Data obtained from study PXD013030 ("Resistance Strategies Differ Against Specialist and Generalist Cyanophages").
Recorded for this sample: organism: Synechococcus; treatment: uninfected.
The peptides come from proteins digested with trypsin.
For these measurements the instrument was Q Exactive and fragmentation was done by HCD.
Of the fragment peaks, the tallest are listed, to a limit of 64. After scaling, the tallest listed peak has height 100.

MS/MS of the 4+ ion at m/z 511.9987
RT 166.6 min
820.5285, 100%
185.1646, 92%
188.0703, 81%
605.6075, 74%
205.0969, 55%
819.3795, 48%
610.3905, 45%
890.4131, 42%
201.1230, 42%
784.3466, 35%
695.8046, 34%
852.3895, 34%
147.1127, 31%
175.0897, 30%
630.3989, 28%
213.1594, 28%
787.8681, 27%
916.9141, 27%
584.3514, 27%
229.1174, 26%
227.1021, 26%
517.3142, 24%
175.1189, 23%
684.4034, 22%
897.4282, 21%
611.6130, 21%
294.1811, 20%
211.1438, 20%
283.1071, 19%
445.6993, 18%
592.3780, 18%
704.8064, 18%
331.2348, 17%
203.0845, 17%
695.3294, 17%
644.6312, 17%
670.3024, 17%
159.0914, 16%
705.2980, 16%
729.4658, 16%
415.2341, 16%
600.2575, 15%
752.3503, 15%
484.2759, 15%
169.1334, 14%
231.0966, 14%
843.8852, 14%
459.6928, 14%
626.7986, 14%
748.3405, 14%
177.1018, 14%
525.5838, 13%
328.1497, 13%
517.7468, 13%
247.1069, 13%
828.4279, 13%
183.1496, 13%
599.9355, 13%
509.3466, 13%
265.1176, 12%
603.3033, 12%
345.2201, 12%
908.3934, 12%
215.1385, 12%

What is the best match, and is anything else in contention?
{"IVEEANHAFHLNMNMFK": "confident"}

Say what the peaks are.
147.11 y1, 294.18 y2, 670.30 y5, 784.35 y6, 897.43 y7, 517.75 y8(2+), 626.80 y10(2+), 695.33 y11(2+), 752.35 y12(2+), 787.87 y13(2+), 525.58 y13(3+), 852.39 y14(2+), 916.91 y15(2+), 611.61 y15(3+), 644.63 y16(3+), 213.16 b2, 843.89 y14-NH3(2+), 908.39 y15-NH3(2+), 185.16 a2

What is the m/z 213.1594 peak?
m/z 213.1594 is due to b2, that is, the first 2 residues (IV), charge 1+.